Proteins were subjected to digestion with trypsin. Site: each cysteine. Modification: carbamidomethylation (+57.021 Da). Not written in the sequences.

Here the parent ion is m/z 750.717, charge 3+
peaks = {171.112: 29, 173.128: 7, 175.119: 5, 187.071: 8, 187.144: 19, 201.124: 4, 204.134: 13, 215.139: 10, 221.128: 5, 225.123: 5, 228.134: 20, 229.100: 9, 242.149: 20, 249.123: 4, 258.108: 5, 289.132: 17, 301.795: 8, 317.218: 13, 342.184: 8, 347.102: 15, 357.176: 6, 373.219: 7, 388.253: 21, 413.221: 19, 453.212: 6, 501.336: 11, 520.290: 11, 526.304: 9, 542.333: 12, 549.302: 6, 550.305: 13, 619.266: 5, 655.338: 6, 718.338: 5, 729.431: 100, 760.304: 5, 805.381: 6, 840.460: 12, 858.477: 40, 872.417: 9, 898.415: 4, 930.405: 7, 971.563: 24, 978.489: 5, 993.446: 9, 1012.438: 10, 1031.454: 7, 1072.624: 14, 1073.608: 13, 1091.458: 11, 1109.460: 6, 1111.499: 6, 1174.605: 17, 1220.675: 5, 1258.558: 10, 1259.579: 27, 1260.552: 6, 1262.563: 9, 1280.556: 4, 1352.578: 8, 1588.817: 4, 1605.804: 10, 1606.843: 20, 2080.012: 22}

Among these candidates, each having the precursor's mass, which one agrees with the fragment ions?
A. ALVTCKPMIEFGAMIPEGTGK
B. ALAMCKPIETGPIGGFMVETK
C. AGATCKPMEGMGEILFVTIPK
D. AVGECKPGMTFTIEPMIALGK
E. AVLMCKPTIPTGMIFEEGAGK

Pick D, AVGECKPGMTFTIEPMIALGK.

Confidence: 0.99
Labelled peaks:
171.112	b2
187.071	internal GE
187.144	internal TI-CO
204.134	y2
215.139	internal TI
221.128	internal TF-CO
228.134	b3
229.100	internal PM
242.149	internal ALG
249.123	internal TF
289.132	internal CK
317.218	y3
342.184	internal PMI
347.102	internal GEC
357.176	b4
388.253	y4
413.221	internal PMIA
501.336	y5
526.304	internal PMIAL
729.431	y7
840.460	y8-H2O
858.477	y8
930.405	b9
971.563	y9
1031.454	b10
1072.624	y10
1262.563	b12-NH3
1588.817	y15-NH3
2080.012	y19
Likely also present: LNVPVFLVGGENDK (2+), giving y6 619.266, y7 718.338, y9 978.489, y11 1174.605